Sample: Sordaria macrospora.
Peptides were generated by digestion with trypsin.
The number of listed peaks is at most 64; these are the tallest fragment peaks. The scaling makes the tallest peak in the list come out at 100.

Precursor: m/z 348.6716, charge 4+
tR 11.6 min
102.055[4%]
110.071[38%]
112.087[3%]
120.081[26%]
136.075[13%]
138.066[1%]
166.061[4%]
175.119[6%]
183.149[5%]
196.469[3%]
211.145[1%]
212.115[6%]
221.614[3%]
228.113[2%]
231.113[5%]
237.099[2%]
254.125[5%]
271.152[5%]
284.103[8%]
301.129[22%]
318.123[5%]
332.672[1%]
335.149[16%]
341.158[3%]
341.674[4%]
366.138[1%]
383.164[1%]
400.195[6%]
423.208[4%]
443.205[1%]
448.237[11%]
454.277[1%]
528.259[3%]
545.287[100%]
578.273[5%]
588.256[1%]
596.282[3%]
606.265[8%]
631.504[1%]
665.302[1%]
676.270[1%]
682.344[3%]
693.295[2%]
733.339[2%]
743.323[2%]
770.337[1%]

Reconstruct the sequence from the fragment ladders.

With a charge of 4+, the precursor at m/z 348.6716 amounts to 1390.657 Da as a neutral molecule.

y series, read from the C-terminus, beginning at water plus a proton (19.018):
y1 175.119: +156.101 = R
y2 335.149: +160.030 = C(+57.02)
y3 448.237: +113.088 = L/I
y4 545.287: +97.050 = P
y5 682.344: +137.057 = H
MH+ minus the last y ion: 709.32 = an unassigned stretch

b ladder (N-terminus first), start = proton (1.007):
b2 271.152: +270.145 = a gap (could be N + R, in either order)
b3 400.195: +129.043 = E

The complement of y 682.344 lies 310.13 from b 400.195: a gap (could be F + Y, in either order)

Putting the steps together: <270.145>E<310.13>HPLC[Carbamidomethyl]R. This is not a full sequence. L is written for L/I.

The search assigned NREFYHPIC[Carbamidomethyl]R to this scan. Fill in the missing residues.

NR weighs 270.144, for the gap of 270.145.
FY weighs 310.132, for the gap of 310.13.
Whole peptide: calculated 1390.656 Da, measured 1390.657.

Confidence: very strong, 99%
Fragment matches: 175.119 (y_1) | 335.149 (y_2) | 448.237 (y_3) | 545.287 (y_4) | 682.344 (y_5) | 341.674 (y_5^2) | 423.208 (y_6^2) | 271.152 (b_2) | 400.195 (b_3) | 318.123 (y_2-17) | 528.259 (y_4-17) | 254.125 (b_2-17) | 383.164 (b_3-17) | 693.295 (b_5-17) | 183.149 (internal PI-28) | 211.145 (internal PI) | 301.129 (internal YH) | 596.282 (internal REFY) | 102.055 (immonium E) | 110.071 (immonium H) | 112.087 (immonium R-17) | 120.081 (immonium F) | 136.075 (immonium Y)